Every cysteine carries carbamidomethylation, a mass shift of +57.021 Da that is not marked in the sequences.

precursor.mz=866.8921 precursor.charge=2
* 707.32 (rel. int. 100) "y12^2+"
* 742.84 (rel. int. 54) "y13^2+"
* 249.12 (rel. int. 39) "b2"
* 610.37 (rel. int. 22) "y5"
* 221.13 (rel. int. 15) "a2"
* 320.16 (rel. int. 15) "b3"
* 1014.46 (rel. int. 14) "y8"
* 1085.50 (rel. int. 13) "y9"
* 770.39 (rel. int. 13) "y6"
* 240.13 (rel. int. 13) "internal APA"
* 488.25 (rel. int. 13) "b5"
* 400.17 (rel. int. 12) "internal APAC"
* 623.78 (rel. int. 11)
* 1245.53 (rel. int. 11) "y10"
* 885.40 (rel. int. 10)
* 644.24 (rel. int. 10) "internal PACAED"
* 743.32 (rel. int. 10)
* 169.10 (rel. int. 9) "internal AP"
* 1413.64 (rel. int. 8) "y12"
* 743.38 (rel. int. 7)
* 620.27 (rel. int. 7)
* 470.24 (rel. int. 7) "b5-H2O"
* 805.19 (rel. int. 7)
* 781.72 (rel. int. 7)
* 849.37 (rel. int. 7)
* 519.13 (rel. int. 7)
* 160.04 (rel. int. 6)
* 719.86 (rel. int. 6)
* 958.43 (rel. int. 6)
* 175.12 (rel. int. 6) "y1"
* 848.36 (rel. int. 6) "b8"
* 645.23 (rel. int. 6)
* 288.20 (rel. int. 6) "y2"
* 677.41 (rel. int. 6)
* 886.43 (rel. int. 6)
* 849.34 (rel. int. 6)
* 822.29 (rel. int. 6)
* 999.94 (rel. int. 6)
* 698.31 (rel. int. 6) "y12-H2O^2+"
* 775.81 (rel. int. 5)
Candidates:
#1 TFAPACAEDCPPQLR, probability 0.99
Mods: only the fixed ones | Molecular formula: C73H113N21O24S2 | Calculated mass: 1731.7709 Da | Explained intensity: 75% | Backbone bonds with an ion: 10 of 14 | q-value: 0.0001 | Precursor neutral mass: 1731.770 Da

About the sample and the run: Source organism: Haloferax mediterranei ATCC 33500. Conditions of this sample: strain: R-4 (ATCC 33500); material: membrane fraction (detergent micelles); genotype: wild type; treatment: anaerobic with 50 mM nitrate (denitrifying); time: 6 days anaerobic incubation; medium: 20% salt water with 0.5% yeast extract; extract: Triton X-100 solubilised membrane proteins; method: reversed-phase peptide LC, positive ESI QTOF, Auto MS/MS. The protein sample was treated with trypsin for digestion. These are CID spectra.